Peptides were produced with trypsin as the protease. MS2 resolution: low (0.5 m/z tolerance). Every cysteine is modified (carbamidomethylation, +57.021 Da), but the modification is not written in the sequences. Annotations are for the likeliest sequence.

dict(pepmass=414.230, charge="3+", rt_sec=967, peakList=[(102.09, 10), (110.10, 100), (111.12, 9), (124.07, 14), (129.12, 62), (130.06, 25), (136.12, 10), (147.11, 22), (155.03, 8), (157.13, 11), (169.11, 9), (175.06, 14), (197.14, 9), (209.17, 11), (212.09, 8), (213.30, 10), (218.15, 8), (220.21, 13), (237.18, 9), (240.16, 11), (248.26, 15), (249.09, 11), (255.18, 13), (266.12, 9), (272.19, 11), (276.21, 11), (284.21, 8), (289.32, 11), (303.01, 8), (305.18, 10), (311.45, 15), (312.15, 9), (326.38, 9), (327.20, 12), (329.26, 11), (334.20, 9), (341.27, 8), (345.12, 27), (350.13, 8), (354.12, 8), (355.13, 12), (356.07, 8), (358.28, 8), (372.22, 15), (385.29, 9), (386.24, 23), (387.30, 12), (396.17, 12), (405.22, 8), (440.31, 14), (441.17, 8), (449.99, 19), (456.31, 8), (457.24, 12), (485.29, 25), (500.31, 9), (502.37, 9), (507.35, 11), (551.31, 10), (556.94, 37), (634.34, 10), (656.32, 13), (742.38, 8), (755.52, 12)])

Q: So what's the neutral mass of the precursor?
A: Multiplying (m/z − 1.00728) by 3 gives a neutral mass of 1239.668 Da.

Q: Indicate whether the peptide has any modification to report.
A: No modification to report.

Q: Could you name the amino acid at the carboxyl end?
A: Arginine, written R.

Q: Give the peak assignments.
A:
- y1 +R, 175.06
- y2 +P, 272.19
- y3 +N, 386.24
- y4 +N, 500.31
- y6 +IE, 742.38
- y7^2 +R, 449.99
- y8^2 +D, 507.35
- y9^2 +V, 556.94
- b8^2, 485.29
- y1-H2O, 157.13

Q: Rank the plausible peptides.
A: KVDRIENNPR
Certainty: confident, 99%
Alternatives: none

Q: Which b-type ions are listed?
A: b8.

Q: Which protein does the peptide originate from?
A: Nuclear receptor corepressor 1 (Ncor1, Q60974), residues 321 to 330.

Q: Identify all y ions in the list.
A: y1, y2, y3, y4, y6, y7, y8 and y9.

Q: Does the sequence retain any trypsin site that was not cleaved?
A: Yes; the enzyme missed 2, after K1 and R4.